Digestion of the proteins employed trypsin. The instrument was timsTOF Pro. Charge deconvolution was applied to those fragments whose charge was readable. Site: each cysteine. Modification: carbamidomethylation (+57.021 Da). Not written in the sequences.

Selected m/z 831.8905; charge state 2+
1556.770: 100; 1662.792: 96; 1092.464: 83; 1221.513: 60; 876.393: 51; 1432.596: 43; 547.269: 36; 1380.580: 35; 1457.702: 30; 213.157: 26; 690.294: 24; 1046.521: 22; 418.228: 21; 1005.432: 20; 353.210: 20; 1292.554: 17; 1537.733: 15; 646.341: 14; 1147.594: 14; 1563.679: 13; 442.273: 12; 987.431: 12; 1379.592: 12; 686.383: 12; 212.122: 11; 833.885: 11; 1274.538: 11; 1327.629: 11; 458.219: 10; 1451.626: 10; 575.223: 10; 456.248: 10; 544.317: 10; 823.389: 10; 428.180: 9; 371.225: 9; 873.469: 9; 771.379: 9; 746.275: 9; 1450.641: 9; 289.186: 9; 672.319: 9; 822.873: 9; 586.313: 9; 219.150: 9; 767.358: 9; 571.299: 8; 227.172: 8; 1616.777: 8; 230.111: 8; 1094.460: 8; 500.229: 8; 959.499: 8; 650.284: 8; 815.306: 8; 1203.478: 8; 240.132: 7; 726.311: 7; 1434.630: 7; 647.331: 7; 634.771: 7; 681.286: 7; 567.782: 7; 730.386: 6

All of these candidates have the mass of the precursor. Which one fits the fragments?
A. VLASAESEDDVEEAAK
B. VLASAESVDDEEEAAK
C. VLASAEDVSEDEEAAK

Which one? A, VLASAESEDDVEEAAK.

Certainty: 99%
Fragment assignments:
- y3+, 289.186
- y4+, 418.228
- y5+, 547.269
- y6+, 646.341
- y8+, 876.393
- y9+, 1005.432
- y10+, 1092.464
- y11+, 1221.513
- y12+, 1292.554
- y13+, 1379.592
- y13++, 690.294
- y14+, 1450.641
- y15+, 1563.679
- b2+, 213.157
- b4+, 371.225
- b5+, 442.273
- b6+, 571.299
- y9-H2O+, 987.431
- y11-H2O+, 1203.478
- y12-H2O+, 1274.538
- y13-H2O++, 681.286
- y14-H2O+, 1432.596
- precursor-H2O++, 822.873
- precursor-NH3++, 823.389
- internal ASA, 230.111